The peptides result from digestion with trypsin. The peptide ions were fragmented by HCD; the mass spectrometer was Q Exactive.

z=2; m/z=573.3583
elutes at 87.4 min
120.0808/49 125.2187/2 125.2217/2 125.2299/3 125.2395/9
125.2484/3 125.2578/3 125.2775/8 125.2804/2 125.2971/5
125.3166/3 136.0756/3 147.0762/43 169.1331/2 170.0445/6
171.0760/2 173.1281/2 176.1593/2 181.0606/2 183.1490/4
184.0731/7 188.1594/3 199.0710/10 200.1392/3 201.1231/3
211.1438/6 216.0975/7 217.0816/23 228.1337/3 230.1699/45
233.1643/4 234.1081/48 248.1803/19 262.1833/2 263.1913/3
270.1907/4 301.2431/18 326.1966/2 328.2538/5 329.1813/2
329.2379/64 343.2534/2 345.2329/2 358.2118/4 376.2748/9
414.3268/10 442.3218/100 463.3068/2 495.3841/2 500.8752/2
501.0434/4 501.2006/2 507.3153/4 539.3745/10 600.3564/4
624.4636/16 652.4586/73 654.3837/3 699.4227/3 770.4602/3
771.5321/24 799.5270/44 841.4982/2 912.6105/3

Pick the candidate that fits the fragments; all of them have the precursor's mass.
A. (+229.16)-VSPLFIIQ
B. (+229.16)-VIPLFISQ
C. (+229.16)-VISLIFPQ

Final answer: B, (+229.16)-VIPLFISQ. For the b and y ions, the match counts are 2 for A, 8 for B and 3 for C.

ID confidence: 99%
Identified fragments: imm. F = 120.0808, y1 = 147.0762, internal IS-28 = 173.1281, internal IP-28 = 183.1490, internal IS = 201.1231, internal IP = 211.1438, y2-18 = 216.0975, y2-17 = 217.0816, tag ion = 230.1699, y2 = 234.1081, a1 = 301.2431, y3-18 = 329.1813, b1 = 329.2379, internal PLF = 358.2118, a2 = 414.3268, b2 = 442.3218, b3 = 539.3745, a4 = 624.4636, b4 = 652.4586, a5 = 771.5321, b5 = 799.5270, b6 = 912.6105